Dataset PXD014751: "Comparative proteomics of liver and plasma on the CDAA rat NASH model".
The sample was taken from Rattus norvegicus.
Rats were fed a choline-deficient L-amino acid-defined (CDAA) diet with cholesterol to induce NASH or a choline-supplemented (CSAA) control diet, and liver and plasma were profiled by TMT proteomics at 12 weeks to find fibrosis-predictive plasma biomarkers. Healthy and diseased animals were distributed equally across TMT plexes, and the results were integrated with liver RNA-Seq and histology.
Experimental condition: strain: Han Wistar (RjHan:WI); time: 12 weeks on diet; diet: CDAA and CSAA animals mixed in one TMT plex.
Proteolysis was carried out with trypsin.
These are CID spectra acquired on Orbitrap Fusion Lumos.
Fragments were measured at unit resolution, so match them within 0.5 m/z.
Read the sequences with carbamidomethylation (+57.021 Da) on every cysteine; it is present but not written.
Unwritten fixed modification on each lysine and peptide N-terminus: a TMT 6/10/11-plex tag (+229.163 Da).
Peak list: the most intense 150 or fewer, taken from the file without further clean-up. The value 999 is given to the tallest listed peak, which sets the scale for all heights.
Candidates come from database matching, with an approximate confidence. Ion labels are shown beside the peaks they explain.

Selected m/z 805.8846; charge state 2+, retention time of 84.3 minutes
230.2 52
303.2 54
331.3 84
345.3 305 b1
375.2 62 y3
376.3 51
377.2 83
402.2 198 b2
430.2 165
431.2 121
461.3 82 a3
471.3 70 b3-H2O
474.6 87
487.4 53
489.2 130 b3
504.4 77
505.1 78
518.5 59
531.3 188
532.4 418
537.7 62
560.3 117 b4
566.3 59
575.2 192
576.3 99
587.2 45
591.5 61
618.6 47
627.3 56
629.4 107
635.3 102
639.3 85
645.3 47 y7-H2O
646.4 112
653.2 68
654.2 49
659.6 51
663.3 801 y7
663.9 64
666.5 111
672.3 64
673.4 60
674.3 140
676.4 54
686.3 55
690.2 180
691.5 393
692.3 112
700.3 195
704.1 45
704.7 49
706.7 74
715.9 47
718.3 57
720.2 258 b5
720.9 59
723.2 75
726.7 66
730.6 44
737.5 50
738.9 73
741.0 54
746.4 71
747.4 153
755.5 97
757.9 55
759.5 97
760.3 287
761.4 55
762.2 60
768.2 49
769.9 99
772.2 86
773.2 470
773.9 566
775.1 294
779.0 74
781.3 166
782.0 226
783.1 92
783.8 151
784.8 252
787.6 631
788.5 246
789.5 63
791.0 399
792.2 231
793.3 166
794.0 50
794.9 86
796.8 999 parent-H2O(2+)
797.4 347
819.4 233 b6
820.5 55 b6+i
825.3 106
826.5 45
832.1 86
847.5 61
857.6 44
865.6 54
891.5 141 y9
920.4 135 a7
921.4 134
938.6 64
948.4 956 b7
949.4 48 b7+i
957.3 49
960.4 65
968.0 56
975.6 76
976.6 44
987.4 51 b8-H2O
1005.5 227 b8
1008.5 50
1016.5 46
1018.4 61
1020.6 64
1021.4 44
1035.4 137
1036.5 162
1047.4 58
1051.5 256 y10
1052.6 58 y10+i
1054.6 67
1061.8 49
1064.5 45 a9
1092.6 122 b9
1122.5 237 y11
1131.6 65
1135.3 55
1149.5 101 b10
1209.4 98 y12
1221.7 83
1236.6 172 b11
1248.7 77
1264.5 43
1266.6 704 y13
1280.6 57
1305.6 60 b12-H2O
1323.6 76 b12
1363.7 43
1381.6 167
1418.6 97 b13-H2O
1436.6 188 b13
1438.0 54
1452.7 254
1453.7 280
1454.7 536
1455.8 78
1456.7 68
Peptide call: DGSACVEGSGSSLR (prob. 99%)
Modifications: only the fixed ones | Mass error: -1.4 ppm | Share of listed intensity explained: 34% | Cleavages seen: 13 of 13 | Protein: Ring finger protein 213 (Rnf213, A0A8I6AKP6) | Protein's organism: Rattus norvegicus | Precursor neutral mass: 1609.755 Da | Order not shown by the fragments: none